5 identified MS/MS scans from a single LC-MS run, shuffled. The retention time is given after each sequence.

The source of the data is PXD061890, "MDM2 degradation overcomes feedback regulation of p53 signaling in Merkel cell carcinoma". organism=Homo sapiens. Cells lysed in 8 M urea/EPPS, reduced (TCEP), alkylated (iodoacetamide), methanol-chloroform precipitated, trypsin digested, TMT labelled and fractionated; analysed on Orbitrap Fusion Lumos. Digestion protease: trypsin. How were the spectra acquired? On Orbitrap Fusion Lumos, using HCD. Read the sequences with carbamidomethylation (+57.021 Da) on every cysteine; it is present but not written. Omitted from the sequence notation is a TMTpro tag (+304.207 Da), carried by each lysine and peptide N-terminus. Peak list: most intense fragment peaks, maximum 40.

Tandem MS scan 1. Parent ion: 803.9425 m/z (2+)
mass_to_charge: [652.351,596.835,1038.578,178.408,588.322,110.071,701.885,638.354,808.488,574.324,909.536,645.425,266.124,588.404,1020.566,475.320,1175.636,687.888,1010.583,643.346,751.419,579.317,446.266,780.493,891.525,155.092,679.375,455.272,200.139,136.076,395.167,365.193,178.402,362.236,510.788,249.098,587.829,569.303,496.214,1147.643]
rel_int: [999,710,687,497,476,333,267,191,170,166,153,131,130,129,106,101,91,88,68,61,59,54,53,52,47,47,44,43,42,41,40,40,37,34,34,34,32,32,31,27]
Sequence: GILGYTEHQVVS (99%)
Assignments:
mz,ion
569.303,y5
362.236,b1
475.320,b2
588.404,b3
645.425,b4
808.488,b5
909.536,b6
1038.578,b7
1175.636,b8
588.322,b8^2
652.351,b9^2
701.885,b10^2
751.419,b11^2
891.525,b6-18
1020.566,b7-18
579.317,b8-18^2
643.346,b9-18^2
780.493,a5
1010.583,a7
1147.643,a8
266.124,int(HQ)
365.193,int(HQV)
395.167,int(EHQ)
496.214,int(TEHQ)
110.071,immonium H
136.076,immonium Y
Recorded at 34.7 min

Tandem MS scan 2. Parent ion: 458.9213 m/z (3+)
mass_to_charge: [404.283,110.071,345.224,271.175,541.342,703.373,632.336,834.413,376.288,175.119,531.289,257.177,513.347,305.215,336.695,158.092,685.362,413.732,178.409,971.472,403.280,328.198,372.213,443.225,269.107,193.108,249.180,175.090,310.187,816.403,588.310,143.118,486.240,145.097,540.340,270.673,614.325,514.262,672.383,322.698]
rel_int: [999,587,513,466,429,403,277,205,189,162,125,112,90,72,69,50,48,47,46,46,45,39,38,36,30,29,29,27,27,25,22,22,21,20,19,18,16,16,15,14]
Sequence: VHMATADGLR (99%)
Assignments:
mz,ion
175.119,y1
345.224,y3
531.289,y5
632.336,y6
703.373,y7
834.413,y8
971.472,y9
486.240,y9^2
404.283,b1
541.342,b2
271.175,b2^2
672.383,b3
336.695,b3^2
372.213,b4^2
158.092,y1-17
328.198,y3-17
443.225,y4-17
514.262,y5-17
614.325,y6-18
685.362,y7-18
816.403,y8-18
413.732,b5-18^2
376.288,a1
513.347,a2
269.107,int(HM)
110.071,immonium H
305.215,intact tag
Recorded at 11.2 min

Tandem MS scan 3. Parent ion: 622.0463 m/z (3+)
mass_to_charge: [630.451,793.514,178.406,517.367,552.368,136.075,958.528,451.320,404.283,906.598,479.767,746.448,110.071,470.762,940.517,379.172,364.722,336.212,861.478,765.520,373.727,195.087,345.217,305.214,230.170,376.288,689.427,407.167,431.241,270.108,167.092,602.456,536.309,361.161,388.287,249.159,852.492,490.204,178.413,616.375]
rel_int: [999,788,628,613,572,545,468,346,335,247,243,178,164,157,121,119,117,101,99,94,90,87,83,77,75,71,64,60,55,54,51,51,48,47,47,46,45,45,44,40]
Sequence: VLIYIPDGHTK (99%)
Assignments:
mz,ion
451.320,y1
552.368,y2
689.427,y3
345.217,y3^2
746.448,y4
373.727,y4^2
861.478,y5
431.241,y5^2
958.528,y6
479.767,y6^2
536.309,y7^2
404.283,b1
517.367,b2
630.451,b3
793.514,b4
906.598,b5
336.212,y3-18^2
364.722,y4-18^2
940.517,y6-18
470.762,y6-18^2
376.288,a1
602.456,a3
765.520,a4
616.375,precursor-17^3
167.092,int(GH-28)
195.087,int(GH)
270.108,int(PDG)
407.167,int(PDGH)
110.071,immonium H
136.075,immonium Y
305.214,intact tag
Recorded at 48.0 min

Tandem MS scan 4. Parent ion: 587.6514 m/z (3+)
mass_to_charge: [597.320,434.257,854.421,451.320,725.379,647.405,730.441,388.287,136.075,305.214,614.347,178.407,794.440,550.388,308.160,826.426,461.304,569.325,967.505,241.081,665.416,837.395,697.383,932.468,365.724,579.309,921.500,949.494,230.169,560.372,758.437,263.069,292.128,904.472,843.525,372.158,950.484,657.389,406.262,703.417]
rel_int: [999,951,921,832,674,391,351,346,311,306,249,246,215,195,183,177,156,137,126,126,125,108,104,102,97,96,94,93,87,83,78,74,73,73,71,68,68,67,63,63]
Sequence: EYQELM(ox)N(-nh3)VK (90%)
Assignments:
mz,ion
451.320,y1
550.388,y2
647.405,y3
794.440,y4
434.257,b1
597.320,b2
725.379,b3
854.421,b4
967.505,b5
730.441,y4-64
843.525,y5-64
579.309,b2-18
837.395,b4-17
949.494,b5-18
950.484,b5-17
406.262,a1
569.325,a2
697.383,a3
826.426,a4
292.128,int(YQ)
136.075,immonium Y
305.214,intact tag
Recorded at 21.9 min

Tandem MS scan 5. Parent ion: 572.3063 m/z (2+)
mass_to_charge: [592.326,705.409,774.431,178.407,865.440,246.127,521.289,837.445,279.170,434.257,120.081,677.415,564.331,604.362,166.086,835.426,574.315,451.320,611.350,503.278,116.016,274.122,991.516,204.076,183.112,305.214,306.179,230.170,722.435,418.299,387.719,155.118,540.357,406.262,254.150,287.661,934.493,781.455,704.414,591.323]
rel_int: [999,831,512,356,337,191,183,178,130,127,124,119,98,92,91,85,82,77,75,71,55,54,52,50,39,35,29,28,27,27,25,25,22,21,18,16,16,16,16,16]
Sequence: ESALCLF (85%) or ESALCIF (15%)
Assignments for the first candidate:
mz,ion
166.086,y1
279.170,y2
434.257,b1
521.289,b2
592.326,b3
705.409,b4
865.440,b5
503.278,b2-18
574.315,b3-18
406.262,a1
564.331,a3
677.415,a4
837.445,a5
246.127,int(LC-28)
274.122,int(LC)
120.081,immonium F
305.214,intact tag
Recorded at 63.2 min